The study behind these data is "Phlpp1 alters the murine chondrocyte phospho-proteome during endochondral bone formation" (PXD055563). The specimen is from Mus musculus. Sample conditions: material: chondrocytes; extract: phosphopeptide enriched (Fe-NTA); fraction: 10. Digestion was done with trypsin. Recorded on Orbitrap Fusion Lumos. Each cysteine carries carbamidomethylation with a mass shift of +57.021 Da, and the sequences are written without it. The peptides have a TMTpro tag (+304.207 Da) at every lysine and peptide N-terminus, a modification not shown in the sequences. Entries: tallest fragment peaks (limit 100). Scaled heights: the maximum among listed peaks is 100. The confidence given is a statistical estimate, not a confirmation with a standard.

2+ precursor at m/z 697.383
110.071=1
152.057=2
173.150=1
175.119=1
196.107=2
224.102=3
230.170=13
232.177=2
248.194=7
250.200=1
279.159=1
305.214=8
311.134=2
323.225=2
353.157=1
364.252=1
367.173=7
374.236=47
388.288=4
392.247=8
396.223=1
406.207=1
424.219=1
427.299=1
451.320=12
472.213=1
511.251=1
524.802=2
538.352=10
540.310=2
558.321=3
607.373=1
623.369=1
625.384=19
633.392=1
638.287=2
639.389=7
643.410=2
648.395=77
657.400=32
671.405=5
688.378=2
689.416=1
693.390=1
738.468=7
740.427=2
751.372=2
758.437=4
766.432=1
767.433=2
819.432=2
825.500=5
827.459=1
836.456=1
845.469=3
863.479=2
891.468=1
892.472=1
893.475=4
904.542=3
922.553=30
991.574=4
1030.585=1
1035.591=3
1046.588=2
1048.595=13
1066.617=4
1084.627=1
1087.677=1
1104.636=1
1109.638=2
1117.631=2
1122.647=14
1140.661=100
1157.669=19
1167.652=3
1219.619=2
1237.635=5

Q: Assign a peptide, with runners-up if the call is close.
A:
* S(ph)PSLSSK	99%

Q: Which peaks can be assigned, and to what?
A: [(305.214, "intact tag"), (451.320, "y1"), (472.213, "b1"), (538.352, "y2"), (558.321, "b3-H3PO4"), (607.373, "y3-H2O"), (625.384, "y3"), (638.287, "b3-H2O"), (648.395, "precursor-H3PO4^2+"), (671.405, "b4-H3PO4"), (688.378, "precursor-H2O^2+"), (738.468, "y4"), (751.372, "b4-H2O"), (758.437, "b5-H3PO4"), (825.500, "y5"), (845.469, "b6-H3PO4"), (904.542, "y6-H2O"), (922.553, "y6")]

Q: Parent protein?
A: Serine/arginine repetitive matrix protein 1 (Srrm1, Q52KI8), residues 672 to 678; number of other genes with the same peptide: 2.

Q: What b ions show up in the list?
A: b1.